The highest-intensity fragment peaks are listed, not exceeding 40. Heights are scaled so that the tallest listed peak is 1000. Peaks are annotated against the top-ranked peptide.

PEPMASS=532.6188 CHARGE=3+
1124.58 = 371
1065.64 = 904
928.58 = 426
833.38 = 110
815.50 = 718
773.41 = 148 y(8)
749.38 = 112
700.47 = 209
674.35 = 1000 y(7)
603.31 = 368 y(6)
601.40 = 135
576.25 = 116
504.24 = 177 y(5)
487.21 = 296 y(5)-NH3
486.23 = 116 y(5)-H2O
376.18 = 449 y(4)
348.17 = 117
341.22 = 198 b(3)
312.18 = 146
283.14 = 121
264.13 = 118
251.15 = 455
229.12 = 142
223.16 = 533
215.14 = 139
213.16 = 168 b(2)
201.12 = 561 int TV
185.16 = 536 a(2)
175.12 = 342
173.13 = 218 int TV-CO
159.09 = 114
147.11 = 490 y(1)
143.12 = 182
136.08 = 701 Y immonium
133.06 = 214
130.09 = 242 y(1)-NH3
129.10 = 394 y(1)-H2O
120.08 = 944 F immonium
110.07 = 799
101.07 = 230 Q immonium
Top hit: VIQYFATVAVQGGDK (high)
PTMs: none
Theoretical neutral mass: 1594.8355 Da
Precursor error: -0.6 ppm
Cleavages seen: 8 of 14
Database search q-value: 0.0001
Measured neutral mass: 1594.835 Da

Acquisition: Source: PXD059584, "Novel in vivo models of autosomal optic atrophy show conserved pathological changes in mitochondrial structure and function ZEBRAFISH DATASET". The sample originates from Danio rerio. Enzyme: trypsin. The instrument in this experiment was Q Exactive. Fragments with a clear isotope pattern were recalculated as singly charged ions.